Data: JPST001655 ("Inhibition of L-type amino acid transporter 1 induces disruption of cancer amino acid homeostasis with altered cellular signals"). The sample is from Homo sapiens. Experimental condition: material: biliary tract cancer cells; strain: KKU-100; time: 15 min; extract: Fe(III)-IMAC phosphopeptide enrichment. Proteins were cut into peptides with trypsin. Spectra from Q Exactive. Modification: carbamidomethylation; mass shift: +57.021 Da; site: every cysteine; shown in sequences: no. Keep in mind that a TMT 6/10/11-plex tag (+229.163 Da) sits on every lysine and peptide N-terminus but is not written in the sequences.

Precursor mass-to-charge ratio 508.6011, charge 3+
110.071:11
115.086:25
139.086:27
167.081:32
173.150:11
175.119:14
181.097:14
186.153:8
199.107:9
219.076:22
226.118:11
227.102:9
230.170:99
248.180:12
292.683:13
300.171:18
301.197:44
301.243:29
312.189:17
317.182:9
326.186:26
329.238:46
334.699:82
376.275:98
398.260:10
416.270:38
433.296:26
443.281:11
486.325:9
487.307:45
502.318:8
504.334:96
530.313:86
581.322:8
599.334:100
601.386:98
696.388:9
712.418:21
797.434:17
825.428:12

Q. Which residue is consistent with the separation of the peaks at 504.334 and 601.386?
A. The residue mass of proline (P) is 97.053, which matches the gap of 97.052.

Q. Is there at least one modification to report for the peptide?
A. Yep: phosphorylation on S4.

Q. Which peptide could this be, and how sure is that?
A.
- VSNS[+79.9663]PEPQK (confidence 99%)

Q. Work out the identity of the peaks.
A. 376.275 = y1+, 504.334 = y2+, 601.386 = y3+, 301.197 = y3++, 329.238 = b1+, 416.270 = b2+, 530.313 = b3+, 486.325 = y2-H2O+, 487.307 = y2-NH3+, 292.683 = y3-NH3++, 712.418 = y4-H2O+, 398.260 = b2-H2O+, 599.334 = b4-H3PO4+, 696.388 = b5-H3PO4+, 825.428 = b6-H3PO4+, 301.243 = a1+, 502.318 = a3+, 199.107 = PE-CO internal, 226.118 = PQ internal, 227.102 = PE internal, 230.170 = tag ion